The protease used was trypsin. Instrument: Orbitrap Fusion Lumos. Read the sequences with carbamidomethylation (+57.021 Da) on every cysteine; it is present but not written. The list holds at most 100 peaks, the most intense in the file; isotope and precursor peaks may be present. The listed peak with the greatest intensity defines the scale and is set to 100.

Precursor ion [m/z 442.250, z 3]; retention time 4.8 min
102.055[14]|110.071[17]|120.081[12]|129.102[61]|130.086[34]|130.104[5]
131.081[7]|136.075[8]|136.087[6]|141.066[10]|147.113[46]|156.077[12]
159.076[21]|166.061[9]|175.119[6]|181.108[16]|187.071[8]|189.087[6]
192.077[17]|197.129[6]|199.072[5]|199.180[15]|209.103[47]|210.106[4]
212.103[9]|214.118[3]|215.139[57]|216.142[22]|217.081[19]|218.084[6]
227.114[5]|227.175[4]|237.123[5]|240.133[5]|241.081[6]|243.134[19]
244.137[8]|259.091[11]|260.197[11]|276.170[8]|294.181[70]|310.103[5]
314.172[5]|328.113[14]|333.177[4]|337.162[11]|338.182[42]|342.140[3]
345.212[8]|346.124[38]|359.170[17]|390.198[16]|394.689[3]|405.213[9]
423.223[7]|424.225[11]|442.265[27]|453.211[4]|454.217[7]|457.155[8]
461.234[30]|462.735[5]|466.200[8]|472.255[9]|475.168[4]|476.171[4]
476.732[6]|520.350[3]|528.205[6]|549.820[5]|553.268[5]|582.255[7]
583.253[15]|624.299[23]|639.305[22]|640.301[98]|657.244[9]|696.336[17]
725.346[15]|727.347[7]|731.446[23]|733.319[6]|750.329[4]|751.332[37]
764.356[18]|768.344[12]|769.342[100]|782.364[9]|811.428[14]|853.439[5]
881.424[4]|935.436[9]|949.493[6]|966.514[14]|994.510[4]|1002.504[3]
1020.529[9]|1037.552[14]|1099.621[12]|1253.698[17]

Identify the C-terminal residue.
K (lysine).

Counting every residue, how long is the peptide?
Residue count: 11.

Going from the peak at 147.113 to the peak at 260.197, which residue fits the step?
Gap 113.084: leucine or isoleucine (L/I), residue mass 113.084.

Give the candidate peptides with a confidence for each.
AHQEKPNFIIK
Conf.: 99%

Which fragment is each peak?
129.10 y1-18
209.10 b2
147.11 y1
130.09 y1-17
731.45 y6
110.07 Imm-H
1253.70 y10
181.11 a2
102.06 Imm-E
120.08 Imm-F
1099.62 y9-17
260.20 y2
337.16 b3
935.44 b8-17
466.20 b4
476.73 b8^2+
549.82 y9-18^2+
130.10 y1-18 isotope
210.11 b2 isotope
520.35 y4
394.69 b7-17^2+

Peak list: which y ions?
y1, y2, y4, y6 and y10.